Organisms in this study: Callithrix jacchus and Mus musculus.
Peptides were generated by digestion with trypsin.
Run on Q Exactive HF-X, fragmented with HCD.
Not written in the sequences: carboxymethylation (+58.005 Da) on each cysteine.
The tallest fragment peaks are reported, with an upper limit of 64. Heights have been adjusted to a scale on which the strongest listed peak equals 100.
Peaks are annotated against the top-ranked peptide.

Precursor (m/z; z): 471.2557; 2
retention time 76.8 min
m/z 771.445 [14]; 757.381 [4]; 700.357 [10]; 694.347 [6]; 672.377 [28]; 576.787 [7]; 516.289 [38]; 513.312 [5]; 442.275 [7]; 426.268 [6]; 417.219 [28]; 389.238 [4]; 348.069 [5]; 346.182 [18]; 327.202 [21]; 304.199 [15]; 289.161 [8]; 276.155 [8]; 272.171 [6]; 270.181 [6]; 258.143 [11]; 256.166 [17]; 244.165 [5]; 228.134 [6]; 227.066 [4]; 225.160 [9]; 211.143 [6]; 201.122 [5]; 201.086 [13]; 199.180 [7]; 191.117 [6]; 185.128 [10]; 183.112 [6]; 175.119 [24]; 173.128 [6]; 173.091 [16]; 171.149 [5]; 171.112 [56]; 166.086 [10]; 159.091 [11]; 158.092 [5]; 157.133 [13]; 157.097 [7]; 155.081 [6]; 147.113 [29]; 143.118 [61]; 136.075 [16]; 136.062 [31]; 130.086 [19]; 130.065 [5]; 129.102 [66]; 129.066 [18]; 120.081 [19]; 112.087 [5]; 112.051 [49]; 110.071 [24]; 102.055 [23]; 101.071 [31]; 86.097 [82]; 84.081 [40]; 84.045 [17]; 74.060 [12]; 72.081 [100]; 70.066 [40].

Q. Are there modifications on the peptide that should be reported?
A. No modifications to list.

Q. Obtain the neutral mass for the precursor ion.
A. 940.497 Da. Working: subtract the proton mass 1.00728 from the m/z, then multiply by 2.

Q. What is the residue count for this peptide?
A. 9 residues.

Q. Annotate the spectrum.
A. y1 (175.119); y2 (272.171); y4 (442.275); b2 (201.086); y1-17 (158.092); a2 (173.091); P immonium (70.066); V immonium (72.081); E-18 immonium (84.045); E immonium (102.055); R-17 immonium (112.087)

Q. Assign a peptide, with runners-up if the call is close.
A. AEAEVAVPR
Confidence in the match: strong, 95%
Probably co-isolated: AVVGVVAGGGR (2+, m/z 471.28): b2 (171.112); b3 (270.181); y3 (289.161); b4 (327.202); y4 (346.182); y5 (417.219); b5 (426.268); y6 (516.289); y8 (672.377); y9 (771.445)